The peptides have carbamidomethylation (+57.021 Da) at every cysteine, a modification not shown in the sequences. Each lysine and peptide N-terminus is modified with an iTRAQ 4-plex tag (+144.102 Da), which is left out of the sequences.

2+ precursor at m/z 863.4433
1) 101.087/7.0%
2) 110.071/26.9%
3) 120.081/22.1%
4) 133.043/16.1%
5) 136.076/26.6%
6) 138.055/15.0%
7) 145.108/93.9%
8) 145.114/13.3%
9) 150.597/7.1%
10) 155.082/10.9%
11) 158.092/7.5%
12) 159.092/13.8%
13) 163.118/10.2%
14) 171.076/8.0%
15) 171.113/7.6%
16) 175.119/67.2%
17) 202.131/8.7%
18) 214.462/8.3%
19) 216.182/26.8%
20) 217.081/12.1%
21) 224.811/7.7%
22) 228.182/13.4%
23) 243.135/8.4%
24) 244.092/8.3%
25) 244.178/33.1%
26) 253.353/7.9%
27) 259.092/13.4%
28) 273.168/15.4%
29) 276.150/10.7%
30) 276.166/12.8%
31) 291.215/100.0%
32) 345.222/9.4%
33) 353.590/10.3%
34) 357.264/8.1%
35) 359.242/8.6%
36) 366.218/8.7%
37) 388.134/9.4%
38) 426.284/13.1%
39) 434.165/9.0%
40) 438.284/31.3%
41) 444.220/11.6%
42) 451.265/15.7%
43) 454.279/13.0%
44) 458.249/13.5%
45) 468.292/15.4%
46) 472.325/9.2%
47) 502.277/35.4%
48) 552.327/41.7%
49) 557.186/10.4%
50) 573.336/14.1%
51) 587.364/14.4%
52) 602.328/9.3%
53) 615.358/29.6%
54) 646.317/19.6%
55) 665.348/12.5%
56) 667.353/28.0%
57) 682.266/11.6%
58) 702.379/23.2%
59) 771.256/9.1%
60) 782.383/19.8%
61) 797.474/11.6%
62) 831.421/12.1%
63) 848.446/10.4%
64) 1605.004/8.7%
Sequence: VLSEEEIDDNFK (confidence 99%)
Modifications: only the fixed ones
Calculated mass: 1724.8712 Da
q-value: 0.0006
Source protein: Calpain-1 catalytic subunit (Capn1, O35350)
Organism: Mus musculus
Order not fixed by the main ion series: S3-E4
Fragment annotation: {"120.08": "imm. F", "145.11": "tag ion", "216.18": "a1", "244.18": "b1", "291.22": "y1", "357.26": "b2", "388.13": "EEE internal", "426.28": "b3-H2O", "438.28": "y2", "552.33": "y3", "573.34": "b4", "667.35": "y4", "702.38": "b5", "782.38": "y5", "831.42": "b6"}

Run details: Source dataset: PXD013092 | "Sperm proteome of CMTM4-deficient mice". Source species: Mus musculus. Experimental condition: material: sperm; itraq mix: Cmtm4 knockout and wild type. Digestion protease: trypsin. Measurements were performed with Q Exactive as the instrument.